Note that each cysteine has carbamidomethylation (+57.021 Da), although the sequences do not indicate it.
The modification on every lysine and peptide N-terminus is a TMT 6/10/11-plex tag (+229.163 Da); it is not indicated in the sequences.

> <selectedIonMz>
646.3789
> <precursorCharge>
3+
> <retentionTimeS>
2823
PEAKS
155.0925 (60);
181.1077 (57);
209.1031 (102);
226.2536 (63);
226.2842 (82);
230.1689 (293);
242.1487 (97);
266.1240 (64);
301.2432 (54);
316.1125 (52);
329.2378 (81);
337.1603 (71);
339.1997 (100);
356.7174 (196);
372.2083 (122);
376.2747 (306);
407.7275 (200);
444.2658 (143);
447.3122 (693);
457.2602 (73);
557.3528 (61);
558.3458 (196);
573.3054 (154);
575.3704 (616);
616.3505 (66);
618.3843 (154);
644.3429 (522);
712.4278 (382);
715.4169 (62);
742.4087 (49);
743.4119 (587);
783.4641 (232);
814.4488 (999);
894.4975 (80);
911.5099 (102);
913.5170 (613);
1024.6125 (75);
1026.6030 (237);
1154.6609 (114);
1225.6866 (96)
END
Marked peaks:
  181.11 internal AH-CO
  209.10 internal AH
  230.17 tag ion
  242.15 internal LQ
  266.12 internal HQ
  301.24 a1
  316.11 internal DEA
  329.24 b1
  337.16 internal QAH
  356.72 y4++
  376.27 y1
  444.27 b2
  447.31 y2
  558.35 y3-NH3
  573.31 b3
  575.37 y3
  616.35 a4
  644.34 b4
  712.43 y4
  715.42 a5
  743.41 b5
  783.46 y5
  814.45 b6
  894.50 y6-NH3
  913.52 b7
  1024.61 y7
  1026.60 b8
  1154.66 b9
  1225.69 b10
Candidate sequences:
* VDEAVAVLQAHQAK, near certain, 99%
Modified residues: only the fixed ones
Molecular formula: C80[13C]8H147N21[15N]2O25
Calculated mass: 1936.1148 Da
Matched intensity: 87%
Cleavages seen: 13 of 13
Neutral mass: 1936.115 Da
Residues whose order the peaks leave open: none

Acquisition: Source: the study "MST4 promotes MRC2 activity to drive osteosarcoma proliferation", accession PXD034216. Organism(s): Homo sapiens. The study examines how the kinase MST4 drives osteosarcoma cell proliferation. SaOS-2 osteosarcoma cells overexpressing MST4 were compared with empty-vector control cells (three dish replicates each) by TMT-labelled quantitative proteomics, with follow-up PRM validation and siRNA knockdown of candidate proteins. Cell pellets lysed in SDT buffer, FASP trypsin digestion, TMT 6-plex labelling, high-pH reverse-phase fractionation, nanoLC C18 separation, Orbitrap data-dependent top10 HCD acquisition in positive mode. Sample details: strain: SaOS-2; material: osteosarcoma cells; tmt mix: MST4 overexpression and empty vector control, three replicates each. The protease here was trypsin. How were the spectra acquired? On Orbitrap Fusion, using HCD.